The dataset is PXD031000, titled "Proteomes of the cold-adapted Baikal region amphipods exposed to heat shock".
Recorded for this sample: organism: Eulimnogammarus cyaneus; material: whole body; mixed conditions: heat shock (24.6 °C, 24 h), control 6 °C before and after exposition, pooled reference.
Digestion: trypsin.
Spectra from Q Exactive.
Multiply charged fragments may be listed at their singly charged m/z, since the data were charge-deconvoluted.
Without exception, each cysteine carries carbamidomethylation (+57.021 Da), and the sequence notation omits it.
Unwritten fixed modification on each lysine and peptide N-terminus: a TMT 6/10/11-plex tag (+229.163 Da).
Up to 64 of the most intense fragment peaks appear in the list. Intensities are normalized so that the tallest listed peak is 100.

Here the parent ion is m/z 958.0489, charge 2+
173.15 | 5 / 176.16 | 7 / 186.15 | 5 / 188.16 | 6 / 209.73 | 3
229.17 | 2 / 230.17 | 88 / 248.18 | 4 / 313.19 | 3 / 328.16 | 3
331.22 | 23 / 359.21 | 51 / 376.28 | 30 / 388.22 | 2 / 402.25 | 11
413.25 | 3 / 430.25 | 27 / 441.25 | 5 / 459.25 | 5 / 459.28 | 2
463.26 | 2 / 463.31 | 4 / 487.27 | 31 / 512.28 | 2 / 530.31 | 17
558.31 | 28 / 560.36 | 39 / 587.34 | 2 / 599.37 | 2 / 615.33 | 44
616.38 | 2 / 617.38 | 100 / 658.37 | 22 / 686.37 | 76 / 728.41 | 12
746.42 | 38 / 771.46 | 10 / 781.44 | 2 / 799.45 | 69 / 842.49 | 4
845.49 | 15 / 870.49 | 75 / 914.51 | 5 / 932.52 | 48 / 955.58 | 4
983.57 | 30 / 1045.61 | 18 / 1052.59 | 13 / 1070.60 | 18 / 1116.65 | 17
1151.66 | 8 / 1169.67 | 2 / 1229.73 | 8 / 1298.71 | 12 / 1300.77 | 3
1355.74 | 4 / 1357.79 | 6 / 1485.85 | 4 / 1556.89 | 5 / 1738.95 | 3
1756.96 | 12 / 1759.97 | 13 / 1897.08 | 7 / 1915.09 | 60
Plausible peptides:
  EAGAGALAISVEGPSK, probability 99%
Modifications: only the fixed ones
Molecular formula: C78[13C]8H145N19[15N]2O27
Calculated mass: 1914.0828 Da
Precursor mass error: +0.2 ppm
Matched intensity: 92%
Bond coverage: 15 of 15
Residues whose order the peaks leave open: none
Annotation:
- 617.38: y4
- 230.17: cleaved tag
- 686.37: b6
- 870.49: b8
- 799.45: b7
- 1915.09: precursor
- 359.21: b1
- 932.52: y7
- 615.33: b5
- 560.36: y3
- 746.42: y5
- 487.27: b3
- 376.28: y1
- 983.57: b9
- 558.31: b4
- 430.25: b2
- 331.22: a1
- 658.37: a6
- 1070.60: b10
- 1045.61: y8
- 1116.65: y9
- 530.31: a4
- 845.49: y6
- 1052.59: b10-H2O
- 728.41: y5-H2O
- 1298.71: b12
- 402.25: a2
- 771.46: a7
- 1151.66: b11-H2O
- 1229.73: y10
- 1357.79: y12
- 1556.89: y15
- 914.51: y7-H2O
- 1485.85: y14
- 842.49: a8
- 955.58: a9
- 463.31: y2
- 1355.74: b13
- 313.19: internal AGAL
- 1300.77: y11
- 599.37: y4-H2O
- 459.28: a3
- 1169.67: b11
- 587.34: a5
- 781.44: b7-H2O